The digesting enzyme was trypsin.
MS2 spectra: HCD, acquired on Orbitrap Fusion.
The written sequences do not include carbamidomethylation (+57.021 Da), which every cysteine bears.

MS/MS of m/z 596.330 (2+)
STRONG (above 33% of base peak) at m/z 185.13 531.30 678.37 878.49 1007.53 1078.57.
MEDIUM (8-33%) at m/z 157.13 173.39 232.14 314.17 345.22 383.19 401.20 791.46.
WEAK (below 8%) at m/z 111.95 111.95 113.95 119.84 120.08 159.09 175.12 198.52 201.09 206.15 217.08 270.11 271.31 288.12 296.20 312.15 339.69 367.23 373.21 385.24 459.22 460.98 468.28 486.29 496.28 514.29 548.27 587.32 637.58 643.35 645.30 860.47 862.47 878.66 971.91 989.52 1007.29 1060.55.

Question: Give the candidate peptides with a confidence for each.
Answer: IAESLFWLGR (prob. 99%)

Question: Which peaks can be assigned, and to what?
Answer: 120.08 imm(F) | 157.13 a_2 | 159.09 imm(W) | 175.12 y_1 | 185.13 b_2 | 201.09 AE internal | 217.08 ES internal | 232.14 y_2 | 270.11 AES-H2O internal | 288.12 AES internal | 314.17 b_3 | 339.69 y_5²⁺ | 345.22 y_3 | 373.21 a_4 | 383.19 b_4-H2O | 401.20 b_4 | 486.29 a_5 | 496.28 b_5-H2O | 514.29 b_5 | 531.30 y_4 | 587.32 p-H2O²⁺ | 643.35 b_6-H2O | 678.37 y_5 | 791.46 y_6 | 860.47 y_7-H2O | 878.49 y_7 | 989.52 y_8-H2O | 1007.53 y_8 | 1078.57 y_9